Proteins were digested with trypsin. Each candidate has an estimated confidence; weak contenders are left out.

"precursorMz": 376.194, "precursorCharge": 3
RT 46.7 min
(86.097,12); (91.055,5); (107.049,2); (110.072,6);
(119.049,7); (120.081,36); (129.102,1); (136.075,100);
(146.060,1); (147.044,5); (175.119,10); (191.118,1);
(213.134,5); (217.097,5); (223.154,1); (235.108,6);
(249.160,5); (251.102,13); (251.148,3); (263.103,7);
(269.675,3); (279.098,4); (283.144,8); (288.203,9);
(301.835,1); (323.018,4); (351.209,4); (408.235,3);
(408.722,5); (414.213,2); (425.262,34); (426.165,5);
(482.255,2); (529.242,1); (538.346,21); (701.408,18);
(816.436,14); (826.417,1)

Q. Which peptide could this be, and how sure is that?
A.
* YFDYIHIR	99%

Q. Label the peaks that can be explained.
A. 86.10: immonium L/I, 110.07: immonium H, 120.08: immonium F, 136.08: immonium Y, 175.12: y(1), 213.13: y(3)^2+, 223.15: int. IH-CO, 235.11: int. FD-CO, 251.10: int. DY-CO, 251.15: int. IH, 263.10: int. FD, 269.68: y(4)^2+, 279.10: int. DY, 283.14: a(2), 288.20: y(2), 351.21: y(5)^2+, 408.24: y(3)-NH3, 408.72: y(6)^2+, 414.21: int. YIH, 425.26: y(3), 426.17: b(3), 482.26: y(7)^2+, 529.24: int. DYIH, 538.35: y(4), 701.41: y(5), 816.44: y(6)

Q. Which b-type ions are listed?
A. b3.